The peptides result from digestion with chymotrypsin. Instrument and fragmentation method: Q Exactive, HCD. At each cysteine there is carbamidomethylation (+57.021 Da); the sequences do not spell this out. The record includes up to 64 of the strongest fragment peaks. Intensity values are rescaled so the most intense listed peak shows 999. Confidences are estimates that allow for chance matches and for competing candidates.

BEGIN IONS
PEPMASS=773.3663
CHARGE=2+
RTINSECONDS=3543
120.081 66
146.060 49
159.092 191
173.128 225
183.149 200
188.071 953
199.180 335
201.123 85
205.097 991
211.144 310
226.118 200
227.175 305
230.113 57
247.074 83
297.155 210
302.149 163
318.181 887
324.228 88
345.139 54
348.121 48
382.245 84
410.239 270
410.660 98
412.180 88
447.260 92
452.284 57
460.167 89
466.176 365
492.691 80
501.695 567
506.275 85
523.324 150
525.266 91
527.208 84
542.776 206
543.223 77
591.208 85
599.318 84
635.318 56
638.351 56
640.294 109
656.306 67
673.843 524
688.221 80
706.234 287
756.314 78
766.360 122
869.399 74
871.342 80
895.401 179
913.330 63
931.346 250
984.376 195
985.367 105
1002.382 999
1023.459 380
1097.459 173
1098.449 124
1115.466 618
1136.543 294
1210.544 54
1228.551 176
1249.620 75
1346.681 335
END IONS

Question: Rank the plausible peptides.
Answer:
1. MDTQDDPQAIIIW (0.99)

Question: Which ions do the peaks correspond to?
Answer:
mz,ion
1002.382,b9
205.097,y1
318.181,y2
1115.466,b10
706.234,b6
410.239,int PQAI
931.346,b8
297.155,int PQA
984.376,b9-H2O
159.092,imm. W
1228.551,b11
1097.459,b10-H2O
523.324,int PQAII
1098.449,b10-NH3
460.167,int DTQD
412.180,int DPQA
591.208,b5
247.074,b2
688.221,b6-H2O
913.330,b8-H2O
345.139,int DTQ
1210.544,b11-H2O
348.121,b3

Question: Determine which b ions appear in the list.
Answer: b2, b3, b5, b6, b8, b9, b10 and b11.

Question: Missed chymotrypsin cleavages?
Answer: No.